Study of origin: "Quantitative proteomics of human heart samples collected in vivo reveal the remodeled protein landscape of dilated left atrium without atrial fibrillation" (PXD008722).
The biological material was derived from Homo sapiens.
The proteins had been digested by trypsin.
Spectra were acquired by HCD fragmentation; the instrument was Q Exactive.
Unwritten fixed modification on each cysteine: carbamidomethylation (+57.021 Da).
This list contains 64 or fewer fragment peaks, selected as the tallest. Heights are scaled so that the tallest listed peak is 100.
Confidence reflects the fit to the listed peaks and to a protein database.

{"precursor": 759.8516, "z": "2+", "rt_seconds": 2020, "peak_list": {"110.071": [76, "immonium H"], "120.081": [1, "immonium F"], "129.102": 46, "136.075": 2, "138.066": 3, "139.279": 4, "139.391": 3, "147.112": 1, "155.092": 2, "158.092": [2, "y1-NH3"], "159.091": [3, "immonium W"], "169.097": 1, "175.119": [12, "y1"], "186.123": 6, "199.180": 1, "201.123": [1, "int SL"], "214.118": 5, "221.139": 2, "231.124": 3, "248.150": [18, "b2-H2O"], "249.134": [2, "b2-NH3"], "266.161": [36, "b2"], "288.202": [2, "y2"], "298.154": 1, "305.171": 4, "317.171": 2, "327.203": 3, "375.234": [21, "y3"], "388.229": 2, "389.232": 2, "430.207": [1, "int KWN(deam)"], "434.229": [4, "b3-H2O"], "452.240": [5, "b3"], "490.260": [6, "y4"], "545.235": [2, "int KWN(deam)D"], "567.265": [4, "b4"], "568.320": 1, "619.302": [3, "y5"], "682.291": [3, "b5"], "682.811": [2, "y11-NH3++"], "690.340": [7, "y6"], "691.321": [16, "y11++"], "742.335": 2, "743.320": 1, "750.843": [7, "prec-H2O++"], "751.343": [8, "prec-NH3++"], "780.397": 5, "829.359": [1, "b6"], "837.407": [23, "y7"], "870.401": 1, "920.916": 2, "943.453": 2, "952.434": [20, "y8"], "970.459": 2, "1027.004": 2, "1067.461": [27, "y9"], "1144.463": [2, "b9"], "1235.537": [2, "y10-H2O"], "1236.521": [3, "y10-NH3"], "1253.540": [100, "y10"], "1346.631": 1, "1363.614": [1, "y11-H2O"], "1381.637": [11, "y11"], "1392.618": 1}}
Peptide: HKWN(deam)DFAEDSLR - firm, 99%
Elemental formula: C67H95N19O22
Error: -0.8 ppm
Share of listed intensity explained: 79%
Backbone bonds with an ion: 11 of 11
Protein: Dynamin-like GTPase OPA1, mitochondrial (OPA1, O60313)
Position in protein: 712-723
Protein's organism: Homo sapiens
Observed mass: 1517.689 Da